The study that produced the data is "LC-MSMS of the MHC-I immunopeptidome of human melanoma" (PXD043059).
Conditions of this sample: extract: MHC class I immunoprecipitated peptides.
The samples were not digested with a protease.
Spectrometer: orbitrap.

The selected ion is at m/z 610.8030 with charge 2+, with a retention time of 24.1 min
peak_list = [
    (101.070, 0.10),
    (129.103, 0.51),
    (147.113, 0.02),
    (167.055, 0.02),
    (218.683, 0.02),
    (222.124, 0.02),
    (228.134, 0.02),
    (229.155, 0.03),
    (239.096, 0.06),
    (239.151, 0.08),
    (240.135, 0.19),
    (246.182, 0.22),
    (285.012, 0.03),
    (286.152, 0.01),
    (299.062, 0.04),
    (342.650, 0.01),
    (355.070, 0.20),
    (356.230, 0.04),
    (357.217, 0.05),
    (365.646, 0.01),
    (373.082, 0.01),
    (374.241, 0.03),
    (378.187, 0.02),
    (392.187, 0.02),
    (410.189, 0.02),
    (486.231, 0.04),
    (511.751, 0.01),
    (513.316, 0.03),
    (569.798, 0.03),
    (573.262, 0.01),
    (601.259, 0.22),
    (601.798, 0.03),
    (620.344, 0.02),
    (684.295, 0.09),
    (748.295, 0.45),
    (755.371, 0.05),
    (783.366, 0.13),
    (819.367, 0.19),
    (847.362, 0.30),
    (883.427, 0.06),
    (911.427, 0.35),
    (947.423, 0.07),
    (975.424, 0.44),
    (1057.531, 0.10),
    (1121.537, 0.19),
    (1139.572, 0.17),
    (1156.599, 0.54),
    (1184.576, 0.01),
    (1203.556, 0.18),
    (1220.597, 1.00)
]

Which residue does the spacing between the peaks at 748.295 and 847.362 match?
The difference is 99.067, which corresponds to valine (V), residue mass 99.068.

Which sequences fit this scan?
REAEDM[Oxidation]VQKV
Match probability: 0.99

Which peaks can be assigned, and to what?
m/z 101.070: imm. Q
m/z 229.155: y2-NH3+
m/z 246.182: y2+
m/z 286.152: b2+
m/z 356.230: y3-H2O+
m/z 357.217: y3-NH3+
m/z 365.646: b6-H2O++
m/z 374.241: y3+
m/z 486.231: b4+
m/z 573.262: a5+
m/z 601.259: b5+
m/z 601.798: prec-H2O++
m/z 620.344: y5+
m/z 684.295: b6-CH4SO+
m/z 748.295: b6+
m/z 783.366: b7-CH4SO+
m/z 819.367: a7+
m/z 847.362: b7+
m/z 911.427: b8-CH4SO+
m/z 947.423: a8+
m/z 975.424: b8+
m/z 1220.597: prec+

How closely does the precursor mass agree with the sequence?
m/z (calc) = 610.8006; error = +3.9 ppm.

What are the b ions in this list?
b2, b4, b5, b6, b7 and b8.

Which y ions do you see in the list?
y2, y3 and y5.